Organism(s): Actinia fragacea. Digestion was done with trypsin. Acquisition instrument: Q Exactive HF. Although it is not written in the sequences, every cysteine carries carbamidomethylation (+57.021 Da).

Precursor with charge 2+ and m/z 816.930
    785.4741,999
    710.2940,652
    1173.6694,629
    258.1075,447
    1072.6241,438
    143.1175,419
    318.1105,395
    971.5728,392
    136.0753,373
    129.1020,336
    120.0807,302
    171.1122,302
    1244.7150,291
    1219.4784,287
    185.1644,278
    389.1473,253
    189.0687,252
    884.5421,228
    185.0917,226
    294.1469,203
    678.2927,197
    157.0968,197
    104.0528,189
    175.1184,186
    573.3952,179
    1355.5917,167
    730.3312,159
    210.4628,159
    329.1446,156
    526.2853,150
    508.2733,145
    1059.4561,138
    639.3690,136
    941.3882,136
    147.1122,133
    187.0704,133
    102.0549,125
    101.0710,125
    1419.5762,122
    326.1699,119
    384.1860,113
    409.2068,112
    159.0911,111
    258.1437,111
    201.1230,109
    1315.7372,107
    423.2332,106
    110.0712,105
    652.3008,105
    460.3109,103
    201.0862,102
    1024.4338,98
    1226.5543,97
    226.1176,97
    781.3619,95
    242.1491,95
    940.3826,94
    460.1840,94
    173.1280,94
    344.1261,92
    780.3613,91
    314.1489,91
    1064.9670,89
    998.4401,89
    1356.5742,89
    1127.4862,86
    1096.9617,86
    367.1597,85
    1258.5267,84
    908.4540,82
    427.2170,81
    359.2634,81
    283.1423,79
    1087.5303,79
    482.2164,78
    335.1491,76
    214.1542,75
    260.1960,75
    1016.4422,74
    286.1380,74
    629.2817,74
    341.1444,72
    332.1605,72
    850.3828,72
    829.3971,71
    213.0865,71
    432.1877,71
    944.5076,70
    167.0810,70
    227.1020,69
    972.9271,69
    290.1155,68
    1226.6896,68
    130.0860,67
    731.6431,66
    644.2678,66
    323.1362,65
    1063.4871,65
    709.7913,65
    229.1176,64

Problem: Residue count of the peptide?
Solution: It contains 16 residues.

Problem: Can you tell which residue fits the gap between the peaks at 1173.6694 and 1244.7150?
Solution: A gap of 71.0456 fits alanine (A), residue mass 71.0371.

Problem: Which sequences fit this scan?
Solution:
1) MGEAATTSVPDLTVIK - high, 99%

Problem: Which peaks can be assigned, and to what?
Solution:
  147.1122 y_1
  260.1960 y_2
  359.2634 y_3
  460.3109 y_4
  573.3952 y_5
  785.4741 y_7
  884.5421 y_8
  971.5728 y_9
  1072.6241 y_10
  1173.6694 y_11
  1244.7150 y_12
  1315.7372 y_13
  189.0687 b_2
  318.1105 b_3
  389.1473 b_4
  460.1840 b_5
  129.1020 y_1-H2O
  130.0860 y_1-NH3
  1226.6896 y_12-H2O
  644.2678 b_7-H2O
  290.1155 a_3
  432.1877 a_5
  258.1075 int GEA
  326.1699 int PDL
  329.1446 int GEAA
  427.2170 int PDLT
  526.2853 int PDLTV
  639.3690 int PDLTVI
  102.0549 imm. E
  104.0528 imm. M

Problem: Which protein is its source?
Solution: ubiquitinyl hydrolase 1 (LOC116286800, A0A6P8H1G3, Actinia tenebrosa), residues 1234 to 1249.

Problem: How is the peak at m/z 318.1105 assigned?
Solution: m/z 318.1105 corresponds to b_3, i.e. the first 3 residues (MGE), charge 1+.

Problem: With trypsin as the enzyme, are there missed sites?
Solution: There are none.